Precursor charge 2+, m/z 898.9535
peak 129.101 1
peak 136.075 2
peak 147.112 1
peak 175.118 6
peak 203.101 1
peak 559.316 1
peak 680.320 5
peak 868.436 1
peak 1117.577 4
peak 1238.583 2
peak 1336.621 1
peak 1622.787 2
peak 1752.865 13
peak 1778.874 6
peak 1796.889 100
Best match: TTLQVDTLNTELAAER with a sodium ion in place of a proton (+21.982 Da); the site is not settled
ID confidence: weak, 40%
Peaks accounted for:
175.118,y1+
559.316,y5+
1117.577,y10+
203.101,b2+
680.320,b6+
1238.583,b11+
1622.787,b15+
1336.621,y12-NH3+
1796.889,p+

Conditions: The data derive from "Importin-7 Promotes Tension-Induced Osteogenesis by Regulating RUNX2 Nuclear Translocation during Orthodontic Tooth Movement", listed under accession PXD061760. Sample from Rattus norvegicus. Recorded for this sample: material: bone marrow mesenchymal stem cells (lysate); pull-down: anti-IPO7 antibody; extract: immunoprecipitate. Digest: trypsin. Recorded on Q Exactive. Where isotope peaks gave a fragment's charge, it was converted to its singly charged m/z.